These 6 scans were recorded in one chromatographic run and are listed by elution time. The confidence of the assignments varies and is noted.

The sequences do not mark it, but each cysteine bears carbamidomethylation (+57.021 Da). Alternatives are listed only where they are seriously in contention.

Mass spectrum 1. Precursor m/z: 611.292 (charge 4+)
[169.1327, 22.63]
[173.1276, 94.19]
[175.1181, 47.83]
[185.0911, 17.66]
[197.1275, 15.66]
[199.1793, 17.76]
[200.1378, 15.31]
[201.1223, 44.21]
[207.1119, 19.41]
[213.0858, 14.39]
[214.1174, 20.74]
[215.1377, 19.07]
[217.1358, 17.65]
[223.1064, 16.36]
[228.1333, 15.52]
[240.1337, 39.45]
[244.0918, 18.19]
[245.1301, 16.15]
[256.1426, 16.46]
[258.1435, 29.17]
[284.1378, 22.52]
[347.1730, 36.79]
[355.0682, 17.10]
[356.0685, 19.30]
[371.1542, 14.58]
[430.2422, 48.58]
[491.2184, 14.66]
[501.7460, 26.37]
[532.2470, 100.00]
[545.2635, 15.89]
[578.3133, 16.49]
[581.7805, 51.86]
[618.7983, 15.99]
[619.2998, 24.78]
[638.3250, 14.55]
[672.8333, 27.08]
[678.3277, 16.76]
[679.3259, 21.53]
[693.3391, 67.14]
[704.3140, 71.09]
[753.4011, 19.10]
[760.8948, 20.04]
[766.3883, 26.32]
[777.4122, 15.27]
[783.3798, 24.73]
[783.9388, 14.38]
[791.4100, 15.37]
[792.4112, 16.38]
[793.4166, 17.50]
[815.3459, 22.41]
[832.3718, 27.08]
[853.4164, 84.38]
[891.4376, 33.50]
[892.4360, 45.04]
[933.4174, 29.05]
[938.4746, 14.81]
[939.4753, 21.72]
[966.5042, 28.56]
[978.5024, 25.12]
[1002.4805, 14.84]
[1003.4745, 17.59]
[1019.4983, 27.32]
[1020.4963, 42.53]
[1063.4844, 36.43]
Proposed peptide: GRHQVDPSGEVLSFTQGGCPWK (confidence 0.90)
Mods: only the fixed ones | Backbone bonds with an ion: 9 of 21 | Residues the ladder does not order: G1-V5, P7-E10, S13-F14, G17-C19, P20-K22
What each peak is:
[169.1327, 22.63] = unassigned
[173.1276, 94.19] = unassigned
[175.1181, 47.83] = unassigned
[185.0911, 17.66] = unassigned
[197.1275, 15.66] = unassigned
[199.1793, 17.76] = unassigned
[200.1378, 15.31] = unassigned
[201.1223, 44.21] = unassigned
[207.1119, 19.41] = y3-NH3++
[213.0858, 14.39] = unassigned
[214.1174, 20.74] = unassigned
[215.1377, 19.07] = unassigned
[217.1358, 17.65] = unassigned
[223.1064, 16.36] = unassigned
[228.1333, 15.52] = unassigned
[240.1337, 39.45] = unassigned
[244.0918, 18.19] = unassigned
[245.1301, 16.15] = unassigned
[256.1426, 16.46] = unassigned
[258.1435, 29.17] = unassigned
[284.1378, 22.52] = unassigned
[347.1730, 36.79] = b6++
[355.0682, 17.10] = unassigned
[356.0685, 19.30] = unassigned
[371.1542, 14.58] = int. PSGE
[430.2422, 48.58] = y3+
[491.2184, 14.66] = unassigned
[501.7460, 26.37] = unassigned
[532.2470, 100.00] = b10++
[545.2635, 15.89] = unassigned
[578.3133, 16.49] = b5+
[581.7805, 51.86] = b11++
[618.7983, 15.99] = unassigned
[619.2998, 24.78] = unassigned
[638.3250, 14.55] = b12++
[672.8333, 27.08] = b13-H2O++
[678.3277, 16.76] = unassigned
[679.3259, 21.53] = unassigned
[693.3391, 67.14] = b6+
[704.3140, 71.09] = y6+
[753.4011, 19.10] = unassigned
[760.8948, 20.04] = unassigned
[766.3883, 26.32] = unassigned
[777.4122, 15.27] = unassigned
[783.3798, 24.73] = unassigned
[783.9388, 14.38] = unassigned
[791.4100, 15.37] = unassigned
[792.4112, 16.38] = unassigned
[793.4166, 17.50] = unassigned
[815.3459, 22.41] = y7-NH3+
[832.3718, 27.08] = y7+
[853.4164, 84.38] = unassigned
[891.4376, 33.50] = unassigned
[892.4360, 45.04] = unassigned
[933.4174, 29.05] = y8+
[938.4746, 14.81] = unassigned
[939.4753, 21.72] = unassigned
[966.5042, 28.56] = unassigned
[978.5024, 25.12] = unassigned
[1002.4805, 14.84] = unassigned
[1003.4745, 17.59] = unassigned
[1019.4983, 27.32] = unassigned
[1020.4963, 42.53] = unassigned
[1063.4844, 36.43] = b10+

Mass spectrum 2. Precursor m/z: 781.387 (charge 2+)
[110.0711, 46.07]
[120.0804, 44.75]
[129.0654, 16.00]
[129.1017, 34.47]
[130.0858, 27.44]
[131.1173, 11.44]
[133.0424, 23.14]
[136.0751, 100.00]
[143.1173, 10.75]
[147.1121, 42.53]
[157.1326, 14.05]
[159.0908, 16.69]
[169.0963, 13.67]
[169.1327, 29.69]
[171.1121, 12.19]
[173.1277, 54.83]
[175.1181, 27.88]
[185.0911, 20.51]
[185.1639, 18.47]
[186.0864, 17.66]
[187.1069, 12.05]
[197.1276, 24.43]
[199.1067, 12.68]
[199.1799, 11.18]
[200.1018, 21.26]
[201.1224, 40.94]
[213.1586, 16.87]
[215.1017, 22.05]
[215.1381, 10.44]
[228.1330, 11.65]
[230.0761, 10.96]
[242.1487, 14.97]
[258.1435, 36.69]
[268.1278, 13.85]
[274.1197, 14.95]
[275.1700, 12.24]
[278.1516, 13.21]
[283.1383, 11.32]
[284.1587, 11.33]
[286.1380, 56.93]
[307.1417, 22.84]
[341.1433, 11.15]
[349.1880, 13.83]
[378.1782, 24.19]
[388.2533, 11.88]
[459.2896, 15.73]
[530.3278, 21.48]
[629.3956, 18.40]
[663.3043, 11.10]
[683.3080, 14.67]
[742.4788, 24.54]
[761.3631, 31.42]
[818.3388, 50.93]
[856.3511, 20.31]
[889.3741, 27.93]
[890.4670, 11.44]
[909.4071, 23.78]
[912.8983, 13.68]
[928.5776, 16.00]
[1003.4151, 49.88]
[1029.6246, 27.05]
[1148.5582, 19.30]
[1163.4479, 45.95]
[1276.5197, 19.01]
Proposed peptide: VDAQEEWELLAMK (confidence 0.90)
Mods: none | Backbone bonds with an ion: 7 of 12 | Residues the ladder does not order: V1-D2, W7-L10
What each peak is:
[110.0711, 46.07] = unassigned
[120.0804, 44.75] = unassigned
[129.0654, 16.00] = unassigned
[129.1017, 34.47] = y1-H2O+
[130.0858, 27.44] = y1-NH3+
[131.1173, 11.44] = unassigned
[133.0424, 23.14] = unassigned
[136.0751, 100.00] = unassigned
[143.1173, 10.75] = unassigned
[147.1121, 42.53] = y1+
[157.1326, 14.05] = unassigned
[159.0908, 16.69] = Imm-W
[169.0963, 13.67] = unassigned
[169.1327, 29.69] = unassigned
[171.1121, 12.19] = unassigned
[173.1277, 54.83] = unassigned
[175.1181, 27.88] = unassigned
[185.0911, 20.51] = unassigned
[185.1639, 18.47] = unassigned
[186.0864, 17.66] = unassigned
[187.1069, 12.05] = a2+
[197.1276, 24.43] = unassigned
[199.1067, 12.68] = unassigned
[199.1799, 11.18] = unassigned
[200.1018, 21.26] = unassigned
[201.1224, 40.94] = unassigned
[213.1586, 16.87] = unassigned
[215.1017, 22.05] = b2+
[215.1381, 10.44] = unassigned
[228.1330, 11.65] = unassigned
[230.0761, 10.96] = unassigned
[242.1487, 14.97] = unassigned
[258.1435, 36.69] = a3+
[268.1278, 13.85] = b3-H2O+
[274.1197, 14.95] = unassigned
[275.1700, 12.24] = unassigned
[278.1516, 13.21] = y2+
[283.1383, 11.32] = unassigned
[284.1587, 11.33] = unassigned
[286.1380, 56.93] = b3+
[307.1417, 22.84] = unassigned
[341.1433, 11.15] = unassigned
[349.1880, 13.83] = y3+
[378.1782, 24.19] = unassigned
[388.2533, 11.88] = unassigned
[459.2896, 15.73] = unassigned
[530.3278, 21.48] = unassigned
[629.3956, 18.40] = unassigned
[663.3043, 11.10] = unassigned
[683.3080, 14.67] = unassigned
[742.4788, 24.54] = unassigned
[761.3631, 31.42] = unassigned
[818.3388, 50.93] = unassigned
[856.3511, 20.31] = unassigned
[889.3741, 27.93] = unassigned
[890.4670, 11.44] = y7+
[909.4071, 23.78] = unassigned
[912.8983, 13.68] = unassigned
[928.5776, 16.00] = unassigned
[1003.4151, 49.88] = unassigned
[1029.6246, 27.05] = unassigned
[1148.5582, 19.30] = y9+
[1163.4479, 45.95] = unassigned
[1276.5197, 19.01] = unassigned

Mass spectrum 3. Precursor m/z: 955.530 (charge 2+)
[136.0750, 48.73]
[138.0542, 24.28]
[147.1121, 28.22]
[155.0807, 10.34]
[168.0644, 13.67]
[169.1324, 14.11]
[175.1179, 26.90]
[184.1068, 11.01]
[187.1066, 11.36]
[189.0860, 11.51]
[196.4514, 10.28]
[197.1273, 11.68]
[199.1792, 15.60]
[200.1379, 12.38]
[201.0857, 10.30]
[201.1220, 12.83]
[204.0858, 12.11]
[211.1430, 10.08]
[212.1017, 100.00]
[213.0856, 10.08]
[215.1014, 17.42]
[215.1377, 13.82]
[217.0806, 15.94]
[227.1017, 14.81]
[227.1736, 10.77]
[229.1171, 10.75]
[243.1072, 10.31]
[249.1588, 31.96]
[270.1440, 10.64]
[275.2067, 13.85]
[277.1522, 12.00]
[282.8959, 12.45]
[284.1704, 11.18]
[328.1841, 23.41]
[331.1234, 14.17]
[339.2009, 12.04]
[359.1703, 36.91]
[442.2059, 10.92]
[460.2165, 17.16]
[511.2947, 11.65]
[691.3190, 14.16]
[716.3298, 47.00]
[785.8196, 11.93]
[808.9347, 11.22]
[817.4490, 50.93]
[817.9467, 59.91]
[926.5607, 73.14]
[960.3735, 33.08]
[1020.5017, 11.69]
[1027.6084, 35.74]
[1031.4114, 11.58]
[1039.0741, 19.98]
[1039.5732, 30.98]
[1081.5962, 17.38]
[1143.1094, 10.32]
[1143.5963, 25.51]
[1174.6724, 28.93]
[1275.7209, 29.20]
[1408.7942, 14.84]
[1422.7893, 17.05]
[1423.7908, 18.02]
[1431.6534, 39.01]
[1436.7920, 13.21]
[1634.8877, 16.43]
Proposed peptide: YLPNFTFTPLQEAIKK (confidence 0.90)
Mods: none | Backbone bonds with an ion: 8 of 15 | Residues the ladder does not order: Y1-L2, P3-N4, P9-I14
What each peak is:
[136.0750, 48.73] = Imm-Y
[138.0542, 24.28] = unassigned
[147.1121, 28.22] = y1+
[155.0807, 10.34] = unassigned
[168.0644, 13.67] = unassigned
[169.1324, 14.11] = unassigned
[175.1179, 26.90] = unassigned
[184.1068, 11.01] = unassigned
[187.1066, 11.36] = unassigned
[189.0860, 11.51] = unassigned
[196.4514, 10.28] = unassigned
[197.1273, 11.68] = unassigned
[199.1792, 15.60] = unassigned
[200.1379, 12.38] = unassigned
[201.0857, 10.30] = unassigned
[201.1220, 12.83] = unassigned
[204.0858, 12.11] = unassigned
[211.1430, 10.08] = unassigned
[212.1017, 100.00] = unassigned
[213.0856, 10.08] = unassigned
[215.1014, 17.42] = unassigned
[215.1377, 13.82] = unassigned
[217.0806, 15.94] = unassigned
[227.1017, 14.81] = unassigned
[227.1736, 10.77] = unassigned
[229.1171, 10.75] = unassigned
[243.1072, 10.31] = unassigned
[249.1588, 31.96] = a2+
[270.1440, 10.64] = unassigned
[275.2067, 13.85] = y2+
[277.1522, 12.00] = b2+
[282.8959, 12.45] = unassigned
[284.1704, 11.18] = unassigned
[328.1841, 23.41] = unassigned
[331.1234, 14.17] = unassigned
[339.2009, 12.04] = int. PLQ
[359.1703, 36.91] = int. PNF
[442.2059, 10.92] = unassigned
[460.2165, 17.16] = int. PNFT
[511.2947, 11.65] = unassigned
[691.3190, 14.16] = unassigned
[716.3298, 47.00] = unassigned
[785.8196, 11.93] = unassigned
[808.9347, 11.22] = y14-NH3++
[817.4490, 50.93] = y14++
[817.9467, 59.91] = y14++ 13C
[926.5607, 73.14] = y8+
[960.3735, 33.08] = unassigned
[1020.5017, 11.69] = unassigned
[1027.6084, 35.74] = y9+
[1031.4114, 11.58] = unassigned
[1039.0741, 19.98] = unassigned
[1039.5732, 30.98] = unassigned
[1081.5962, 17.38] = unassigned
[1143.1094, 10.32] = unassigned
[1143.5963, 25.51] = unassigned
[1174.6724, 28.93] = y10+
[1275.7209, 29.20] = y11+
[1408.7942, 14.84] = unassigned
[1422.7893, 17.05] = y12+
[1423.7908, 18.02] = y12+ 13C
[1431.6534, 39.01] = unassigned
[1436.7920, 13.21] = unassigned
[1634.8877, 16.43] = unassigned

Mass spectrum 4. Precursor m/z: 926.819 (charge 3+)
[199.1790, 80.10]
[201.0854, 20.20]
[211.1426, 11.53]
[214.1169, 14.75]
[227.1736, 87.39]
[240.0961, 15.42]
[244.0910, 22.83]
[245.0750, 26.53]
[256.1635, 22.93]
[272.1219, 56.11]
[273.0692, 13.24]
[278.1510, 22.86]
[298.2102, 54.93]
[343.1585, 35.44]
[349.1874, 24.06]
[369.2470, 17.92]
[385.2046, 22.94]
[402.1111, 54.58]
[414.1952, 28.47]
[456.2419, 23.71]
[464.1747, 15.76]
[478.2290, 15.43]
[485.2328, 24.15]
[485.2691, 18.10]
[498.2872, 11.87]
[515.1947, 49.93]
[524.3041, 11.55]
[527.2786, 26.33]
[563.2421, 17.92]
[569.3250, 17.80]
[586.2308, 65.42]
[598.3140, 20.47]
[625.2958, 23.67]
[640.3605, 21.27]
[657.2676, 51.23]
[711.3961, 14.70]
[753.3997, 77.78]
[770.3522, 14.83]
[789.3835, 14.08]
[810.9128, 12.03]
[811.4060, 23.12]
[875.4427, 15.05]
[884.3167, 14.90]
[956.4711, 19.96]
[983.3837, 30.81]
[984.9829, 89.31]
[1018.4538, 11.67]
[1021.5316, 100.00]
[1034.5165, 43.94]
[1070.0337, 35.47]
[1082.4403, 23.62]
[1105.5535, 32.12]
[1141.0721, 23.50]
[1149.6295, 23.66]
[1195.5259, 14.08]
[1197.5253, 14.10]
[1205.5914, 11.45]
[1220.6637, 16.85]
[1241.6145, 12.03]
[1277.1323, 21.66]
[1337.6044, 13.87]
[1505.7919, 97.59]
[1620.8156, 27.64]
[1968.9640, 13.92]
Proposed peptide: LLAAEAAAVGYQDPSTAKPLSVFEAMK (confidence 0.99)
Mods: none | Backbone bonds with an ion: 18 of 26 | Residues the ladder does not order: Y11-Q12, P14-T16, P19-V22, M26-K27
What each peak is:
[199.1790, 80.10] = a2+
[201.0854, 20.20] = int. AE
[211.1426, 11.53] = int. PL
[214.1169, 14.75] = int. AAA
[227.1736, 87.39] = b2+
[240.0961, 15.42] = unassigned
[244.0910, 22.83] = int. QD
[245.0750, 26.53] = unassigned
[256.1635, 22.93] = int. LAA
[272.1219, 56.11] = int. AAE
[273.0692, 13.24] = unassigned
[278.1510, 22.86] = y2+
[298.2102, 54.93] = b3+
[343.1585, 35.44] = int. AAEA
[349.1874, 24.06] = y3+
[369.2470, 17.92] = b4+
[385.2046, 22.94] = int. LAAE
[402.1111, 54.58] = unassigned
[414.1952, 28.47] = unassigned
[456.2419, 23.71] = unassigned
[464.1747, 15.76] = int. GYQD
[478.2290, 15.43] = y4+
[485.2328, 24.15] = unassigned
[485.2691, 18.10] = int. PSTAK
[498.2872, 11.87] = b5+
[515.1947, 49.93] = unassigned
[524.3041, 11.55] = unassigned
[527.2786, 26.33] = unassigned
[563.2421, 17.92] = unassigned
[569.3250, 17.80] = b6+
[586.2308, 65.42] = unassigned
[598.3140, 20.47] = unassigned
[625.2958, 23.67] = y5+
[640.3605, 21.27] = b7+
[657.2676, 51.23] = unassigned
[711.3961, 14.70] = b8+
[753.3997, 77.78] = y14++
[770.3522, 14.83] = unassigned
[789.3835, 14.08] = unassigned
[810.9128, 12.03] = y15++
[811.4060, 23.12] = unassigned
[875.4427, 15.05] = unassigned
[884.3167, 14.90] = unassigned
[956.4711, 19.96] = y17++
[983.3837, 30.81] = unassigned
[984.9829, 89.31] = y18++
[1018.4538, 11.67] = unassigned
[1021.5316, 100.00] = y9+
[1034.5165, 43.94] = y19++
[1070.0337, 35.47] = y20++
[1082.4403, 23.62] = unassigned
[1105.5535, 32.12] = y21++
[1141.0721, 23.50] = y22++
[1149.6295, 23.66] = y10+
[1195.5259, 14.08] = unassigned
[1197.5253, 14.10] = unassigned
[1205.5914, 11.45] = y23++
[1220.6637, 16.85] = y11+
[1241.6145, 12.03] = unassigned
[1277.1323, 21.66] = unassigned
[1337.6044, 13.87] = unassigned
[1505.7919, 97.59] = y14+
[1620.8156, 27.64] = y15+
[1968.9640, 13.92] = y18+

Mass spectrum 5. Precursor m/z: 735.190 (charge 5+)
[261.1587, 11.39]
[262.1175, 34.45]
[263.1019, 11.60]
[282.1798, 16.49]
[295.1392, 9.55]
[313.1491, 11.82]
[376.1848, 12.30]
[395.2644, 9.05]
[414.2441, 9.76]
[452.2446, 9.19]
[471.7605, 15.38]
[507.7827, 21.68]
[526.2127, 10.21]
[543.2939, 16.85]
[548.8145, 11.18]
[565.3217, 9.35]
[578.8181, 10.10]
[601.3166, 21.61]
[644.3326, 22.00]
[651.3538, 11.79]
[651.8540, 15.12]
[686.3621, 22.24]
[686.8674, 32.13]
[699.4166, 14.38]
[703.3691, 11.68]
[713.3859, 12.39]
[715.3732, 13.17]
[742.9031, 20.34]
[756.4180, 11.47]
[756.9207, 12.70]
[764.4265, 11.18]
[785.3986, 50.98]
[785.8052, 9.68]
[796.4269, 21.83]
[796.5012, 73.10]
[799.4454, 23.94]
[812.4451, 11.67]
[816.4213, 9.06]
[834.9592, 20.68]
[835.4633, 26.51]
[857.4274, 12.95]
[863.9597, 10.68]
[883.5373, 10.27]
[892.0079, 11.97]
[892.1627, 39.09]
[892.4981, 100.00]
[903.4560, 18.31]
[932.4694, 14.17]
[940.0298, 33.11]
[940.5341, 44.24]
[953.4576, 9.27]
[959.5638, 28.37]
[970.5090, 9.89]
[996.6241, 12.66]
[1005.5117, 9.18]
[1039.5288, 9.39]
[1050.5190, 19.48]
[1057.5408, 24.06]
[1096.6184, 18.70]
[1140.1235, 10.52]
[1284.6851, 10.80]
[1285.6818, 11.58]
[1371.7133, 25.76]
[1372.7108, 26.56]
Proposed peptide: LMAHHLISILGDALVTKPLGDTMPTNFPSPEDLK (confidence 0.60)
What each peak is:
[261.1587, 11.39] = unassigned
[262.1175, 34.45] = unassigned
[263.1019, 11.60] = unassigned
[282.1798, 16.49] = unassigned
[295.1392, 9.55] = unassigned
[313.1491, 11.82] = unassigned
[376.1848, 12.30] = unassigned
[395.2644, 9.05] = unassigned
[414.2441, 9.76] = unassigned
[452.2446, 9.19] = b8++
[471.7605, 15.38] = unassigned
[507.7827, 21.68] = unassigned
[526.2127, 10.21] = unassigned
[543.2939, 16.85] = unassigned
[548.8145, 11.18] = unassigned
[565.3217, 9.35] = b10++
[578.8181, 10.10] = unassigned
[601.3166, 21.61] = y5+
[644.3326, 22.00] = unassigned
[651.3538, 11.79] = b12++
[651.8540, 15.12] = b12++ 13C
[686.3621, 22.24] = y32^5
[686.8674, 32.13] = b13++
[699.4166, 14.38] = unassigned
[703.3691, 11.68] = b6+
[713.3859, 12.39] = unassigned
[715.3732, 13.17] = unassigned
[742.9031, 20.34] = unassigned
[756.4180, 11.47] = unassigned
[756.9207, 12.70] = unassigned
[764.4265, 11.18] = unassigned
[785.3986, 50.98] = y7+
[785.8052, 9.68] = unassigned
[796.4269, 21.83] = unassigned
[796.5012, 73.10] = unassigned
[799.4454, 23.94] = unassigned
[812.4451, 11.67] = unassigned
[816.4213, 9.06] = unassigned
[834.9592, 20.68] = unassigned
[835.4633, 26.51] = unassigned
[857.4274, 12.95] = unassigned
[863.9597, 10.68] = unassigned
[883.5373, 10.27] = unassigned
[892.0079, 11.97] = unassigned
[892.1627, 39.09] = unassigned
[892.4981, 100.00] = unassigned
[903.4560, 18.31] = unassigned
[932.4694, 14.17] = y8+
[940.0298, 33.11] = unassigned
[940.5341, 44.24] = unassigned
[953.4576, 9.27] = unassigned
[959.5638, 28.37] = unassigned
[970.5090, 9.89] = unassigned
[996.6241, 12.66] = unassigned
[1005.5117, 9.18] = unassigned
[1039.5288, 9.39] = unassigned
[1050.5190, 19.48] = unassigned
[1057.5408, 24.06] = unassigned
[1096.6184, 18.70] = unassigned
[1140.1235, 10.52] = b22-H2O++
[1284.6851, 10.80] = unassigned
[1285.6818, 11.58] = unassigned
[1371.7133, 25.76] = unassigned
[1372.7108, 26.56] = unassigned
Likely interfering peptide: FNPIRDNISPLALISGMHYPLAQLVR, charge 4, m/z 734.66; its peaks: b2+ 262.1175, y7+ 796.5012, b7+ 857.4274, y8+ 959.5638, b8+ 970.5090, b9+ 1057.5408, y9+ 1096.6184, y11+ 1284.6851, y12+ 1371.7133

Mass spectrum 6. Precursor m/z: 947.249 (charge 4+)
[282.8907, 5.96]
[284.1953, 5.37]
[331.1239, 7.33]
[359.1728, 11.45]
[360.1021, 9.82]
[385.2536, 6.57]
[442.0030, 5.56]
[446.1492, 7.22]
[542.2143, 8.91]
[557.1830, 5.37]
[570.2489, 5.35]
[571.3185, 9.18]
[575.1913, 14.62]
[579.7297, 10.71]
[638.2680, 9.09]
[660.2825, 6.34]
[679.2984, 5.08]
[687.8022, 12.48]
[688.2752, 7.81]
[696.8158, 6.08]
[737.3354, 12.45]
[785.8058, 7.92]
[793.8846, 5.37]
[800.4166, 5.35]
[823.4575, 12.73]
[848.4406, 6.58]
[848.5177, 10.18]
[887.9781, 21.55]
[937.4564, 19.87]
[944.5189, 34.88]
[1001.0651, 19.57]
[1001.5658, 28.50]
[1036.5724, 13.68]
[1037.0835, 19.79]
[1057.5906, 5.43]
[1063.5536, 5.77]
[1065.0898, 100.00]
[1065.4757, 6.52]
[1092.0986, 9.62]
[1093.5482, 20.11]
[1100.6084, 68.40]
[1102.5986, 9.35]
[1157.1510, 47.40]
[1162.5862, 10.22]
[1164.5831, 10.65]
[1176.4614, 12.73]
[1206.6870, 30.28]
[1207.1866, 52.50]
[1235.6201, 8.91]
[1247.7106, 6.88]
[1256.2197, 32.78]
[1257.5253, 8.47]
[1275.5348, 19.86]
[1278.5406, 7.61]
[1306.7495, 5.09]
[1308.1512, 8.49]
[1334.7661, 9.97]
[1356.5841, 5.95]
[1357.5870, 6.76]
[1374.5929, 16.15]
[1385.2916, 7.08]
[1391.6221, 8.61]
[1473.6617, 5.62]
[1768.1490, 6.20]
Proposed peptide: SQDDEIGDGTTGVVVLAGALLEQAEQLLDRGIHPIR (confidence 0.90)
Mods: none | Backbone bonds with an ion: 17 of 35 | Residues the ladder does not order: S1-D3, G7-G12, Q23-D29, R30-H33, P34-R36
What each peak is:
[282.8907, 5.96] = unassigned
[284.1953, 5.37] = int. VLA
[331.1239, 7.33] = b3+
[359.1728, 11.45] = unassigned
[360.1021, 9.82] = int. DDE
[385.2536, 6.57] = y3+
[442.0030, 5.56] = unassigned
[446.1492, 7.22] = b4+
[542.2143, 8.91] = unassigned
[557.1830, 5.37] = b5-H2O+
[570.2489, 5.35] = unassigned
[571.3185, 9.18] = unassigned
[575.1913, 14.62] = b5+
[579.7297, 10.71] = unassigned
[638.2680, 9.09] = unassigned
[660.2825, 6.34] = a6+
[679.2984, 5.08] = unassigned
[687.8022, 12.48] = unassigned
[688.2752, 7.81] = b6+
[696.8158, 6.08] = unassigned
[737.3354, 12.45] = unassigned
[785.8058, 7.92] = unassigned
[793.8846, 5.37] = unassigned
[800.4166, 5.35] = unassigned
[823.4575, 12.73] = y14++
[848.4406, 6.58] = unassigned
[848.5177, 10.18] = y7+
[887.9781, 21.55] = y15++
[937.4564, 19.87] = unassigned
[944.5189, 34.88] = y16++
[1001.0651, 19.57] = y17++
[1001.5658, 28.50] = y17++ 13C
[1036.5724, 13.68] = y18++
[1037.0835, 19.79] = unassigned
[1057.5906, 5.43] = unassigned
[1063.5536, 5.77] = unassigned
[1065.0898, 100.00] = y19++
[1065.4757, 6.52] = unassigned
[1092.0986, 9.62] = y20-NH3++
[1093.5482, 20.11] = unassigned
[1100.6084, 68.40] = y20++
[1102.5986, 9.35] = unassigned
[1157.1510, 47.40] = y21++
[1162.5862, 10.22] = unassigned
[1164.5831, 10.65] = unassigned
[1176.4614, 12.73] = b12+
[1206.6870, 30.28] = y22++
[1207.1866, 52.50] = y22++ 13C
[1235.6201, 8.91] = unassigned
[1247.7106, 6.88] = y23-NH3++
[1256.2197, 32.78] = y23++
[1257.5253, 8.47] = b13-H2O+
[1275.5348, 19.86] = b13+
[1278.5406, 7.61] = unassigned
[1306.7495, 5.09] = unassigned
[1308.1512, 8.49] = unassigned
[1334.7661, 9.97] = unassigned
[1356.5841, 5.95] = b14-H2O+
[1357.5870, 6.76] = b14-H2O+ 13C
[1374.5929, 16.15] = b14+
[1385.2916, 7.08] = unassigned
[1391.6221, 8.61] = unassigned
[1473.6617, 5.62] = b15+
[1768.1490, 6.20] = unassigned

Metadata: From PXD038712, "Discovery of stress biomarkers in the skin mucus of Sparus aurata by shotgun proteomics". The sample is from Sparus aurata. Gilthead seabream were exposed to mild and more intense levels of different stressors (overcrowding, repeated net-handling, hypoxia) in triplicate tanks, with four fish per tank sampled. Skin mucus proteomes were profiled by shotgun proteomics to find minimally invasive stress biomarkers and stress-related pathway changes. Conditions of this sample: material: skin mucus; treatment: hypoxia. Proteins were cut into peptides with trypsin. Spectra from Q Exactive.